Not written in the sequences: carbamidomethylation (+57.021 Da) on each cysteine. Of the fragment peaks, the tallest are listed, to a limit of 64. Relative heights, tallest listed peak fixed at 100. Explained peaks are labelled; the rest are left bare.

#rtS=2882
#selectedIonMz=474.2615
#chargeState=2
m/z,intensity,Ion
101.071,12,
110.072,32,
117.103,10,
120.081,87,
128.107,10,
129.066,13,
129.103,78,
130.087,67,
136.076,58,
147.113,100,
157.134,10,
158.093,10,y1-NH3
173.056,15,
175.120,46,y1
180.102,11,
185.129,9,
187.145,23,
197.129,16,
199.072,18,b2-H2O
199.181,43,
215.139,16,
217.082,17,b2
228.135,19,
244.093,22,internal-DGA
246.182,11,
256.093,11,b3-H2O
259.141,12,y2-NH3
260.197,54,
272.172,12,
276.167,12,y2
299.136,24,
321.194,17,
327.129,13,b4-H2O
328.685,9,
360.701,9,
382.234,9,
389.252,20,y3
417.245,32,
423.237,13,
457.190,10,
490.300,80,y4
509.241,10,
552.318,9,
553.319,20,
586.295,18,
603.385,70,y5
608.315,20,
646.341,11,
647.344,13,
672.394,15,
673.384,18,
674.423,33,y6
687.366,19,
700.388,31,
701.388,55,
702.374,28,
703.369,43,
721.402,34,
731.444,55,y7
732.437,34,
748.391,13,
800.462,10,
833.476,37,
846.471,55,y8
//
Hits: {"TDGALTITR": "high"}
PTMs: none
Bonds covered: 8 of 8
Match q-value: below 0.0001
Organism: Bombyx mori

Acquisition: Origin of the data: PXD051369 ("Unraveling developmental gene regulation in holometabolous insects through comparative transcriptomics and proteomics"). The sample was taken from Bombyx mori. Sample conditions: material: whole animal; time: pupa, day 3 post-pupation; stage: pupa. Protease used: trypsin. Setup: Orbitrap Exploris 480, HCD.